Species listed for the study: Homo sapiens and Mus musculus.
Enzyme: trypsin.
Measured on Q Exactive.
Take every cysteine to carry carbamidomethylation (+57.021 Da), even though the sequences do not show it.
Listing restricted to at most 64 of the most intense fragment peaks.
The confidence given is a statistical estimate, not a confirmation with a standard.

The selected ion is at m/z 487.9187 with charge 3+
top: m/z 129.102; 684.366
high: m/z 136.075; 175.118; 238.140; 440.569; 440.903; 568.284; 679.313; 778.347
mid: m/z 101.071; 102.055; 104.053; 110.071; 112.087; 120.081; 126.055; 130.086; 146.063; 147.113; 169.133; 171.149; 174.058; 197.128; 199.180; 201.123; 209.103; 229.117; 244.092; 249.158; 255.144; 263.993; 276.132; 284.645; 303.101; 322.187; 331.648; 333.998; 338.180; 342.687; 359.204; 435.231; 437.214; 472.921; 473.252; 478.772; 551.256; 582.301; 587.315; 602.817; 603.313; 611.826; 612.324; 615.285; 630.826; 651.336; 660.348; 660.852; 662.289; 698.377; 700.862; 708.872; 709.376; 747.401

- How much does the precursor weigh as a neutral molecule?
  1460.734 Da = 3 × (m/z − 1.00728).

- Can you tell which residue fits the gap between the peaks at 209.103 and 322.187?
  Spacing 113.084 -> leucine or isoleucine (L/I), residue mass 113.084.

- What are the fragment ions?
  175.118 (y1 +R), 359.204 (y3 +SP), 587.315 (y5 +VE), 684.366 (y6 +P), 342.687 (y6^2), 209.103 (b2 +AH), 322.187 (b3 +L), 437.214 (b4 +D), 551.256 (b5 +N), 276.132 (b5^2), 679.313 (b6 +Q), 255.144 (y2-NH3), 662.289 (b6-NH3), 331.648 (b6-NH3^2), 101.071 (imm(Q)), 102.055 (imm(E)), 110.071 (imm(H)), 112.087 (imm(R-NH3))

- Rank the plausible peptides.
  AHLDNQVPVESPR
Conf.: very strong, 99%

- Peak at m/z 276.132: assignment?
  Ion: b5^2. m/z: 276.132. Corresponds to the first 5 residues (AHLDN), charge 2+.

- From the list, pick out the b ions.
  b2, b3, b4, b5 and b6.

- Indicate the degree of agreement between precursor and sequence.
  Theoretical m/z 487.9197; mass error -2.0 ppm.